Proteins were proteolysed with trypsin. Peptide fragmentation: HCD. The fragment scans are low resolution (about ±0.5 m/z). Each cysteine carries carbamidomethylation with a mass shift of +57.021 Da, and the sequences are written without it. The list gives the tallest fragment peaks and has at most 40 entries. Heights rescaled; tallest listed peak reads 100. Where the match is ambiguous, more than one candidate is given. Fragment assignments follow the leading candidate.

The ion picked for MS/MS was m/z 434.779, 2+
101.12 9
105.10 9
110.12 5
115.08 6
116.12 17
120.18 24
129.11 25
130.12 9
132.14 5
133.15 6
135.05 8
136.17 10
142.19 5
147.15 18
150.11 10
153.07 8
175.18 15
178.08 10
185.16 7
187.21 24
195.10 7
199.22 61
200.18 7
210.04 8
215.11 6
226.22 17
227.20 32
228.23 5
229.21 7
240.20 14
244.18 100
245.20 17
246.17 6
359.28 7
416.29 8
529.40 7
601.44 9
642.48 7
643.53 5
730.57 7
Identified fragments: 147.15 -> y1 +K, 244.18 -> y2 +P, 359.28 -> y3 +D, 416.29 -> y4 +G, 529.40 -> y5 +I, 642.48 -> y6 +I, 227.20 -> b2 +LL, 129.11 -> y1-H2O, 226.22 -> y2-H2O, 199.22 -> a2
Top candidate: LLIIGDPK
Probability: 0.99
Mods: none
Theoretical neutral mass: 867.5430 Da
Intensity explained: 50%
Bond coverage: 6 of 7
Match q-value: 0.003
Peptide ends: one end was not made by the enzyme